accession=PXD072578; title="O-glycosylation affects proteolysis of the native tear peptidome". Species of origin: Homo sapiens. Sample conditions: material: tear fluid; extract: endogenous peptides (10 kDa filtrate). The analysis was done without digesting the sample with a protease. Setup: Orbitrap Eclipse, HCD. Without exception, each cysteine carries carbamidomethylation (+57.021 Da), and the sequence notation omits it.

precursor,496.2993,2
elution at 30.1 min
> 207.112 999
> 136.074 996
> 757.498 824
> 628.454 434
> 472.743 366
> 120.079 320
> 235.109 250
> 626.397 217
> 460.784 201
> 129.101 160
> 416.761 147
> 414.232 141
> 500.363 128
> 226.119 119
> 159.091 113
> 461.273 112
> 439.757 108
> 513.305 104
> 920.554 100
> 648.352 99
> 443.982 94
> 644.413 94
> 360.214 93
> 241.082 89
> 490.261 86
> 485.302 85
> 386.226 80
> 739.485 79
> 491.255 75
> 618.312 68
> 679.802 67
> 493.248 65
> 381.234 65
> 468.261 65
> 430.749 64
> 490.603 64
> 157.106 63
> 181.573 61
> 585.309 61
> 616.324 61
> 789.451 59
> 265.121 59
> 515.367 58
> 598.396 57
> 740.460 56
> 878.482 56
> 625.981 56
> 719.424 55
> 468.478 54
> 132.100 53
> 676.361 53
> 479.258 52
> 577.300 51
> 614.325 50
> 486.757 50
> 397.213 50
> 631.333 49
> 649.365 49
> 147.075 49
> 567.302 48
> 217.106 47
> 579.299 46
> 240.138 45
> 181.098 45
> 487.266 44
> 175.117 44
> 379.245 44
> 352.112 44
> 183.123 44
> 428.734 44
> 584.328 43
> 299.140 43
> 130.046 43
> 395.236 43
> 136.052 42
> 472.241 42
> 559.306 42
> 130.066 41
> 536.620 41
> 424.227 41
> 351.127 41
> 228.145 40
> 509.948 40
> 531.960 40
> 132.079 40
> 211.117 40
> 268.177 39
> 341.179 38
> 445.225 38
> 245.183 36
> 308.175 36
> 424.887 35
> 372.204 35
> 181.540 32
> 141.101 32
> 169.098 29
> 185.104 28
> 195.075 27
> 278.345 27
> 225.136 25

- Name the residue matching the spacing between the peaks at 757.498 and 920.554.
  With a residue mass of 163.063, tyrosine (Y) matches the gap of 163.056.

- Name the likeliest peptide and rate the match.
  {"AYEKRVLI": "99%"}

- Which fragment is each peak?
  - a2, 207.112
- imm. Y, 136.074
- y6, 757.498
- y5, 628.454
- b2, 235.109
- y7++, 460.784
- y4, 500.363
- y7, 920.554
- b5, 648.352
- y6-H2O, 739.485
- b7++, 430.749
- y6-NH3, 740.460
- y1, 132.100
- b5-NH3, 631.333
- y6++, 379.245
- y2, 245.183

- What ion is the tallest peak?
  The ion observed at m/z 207.112 is a2. It represents the first 2 residues (AY), charge 1+, minus CO.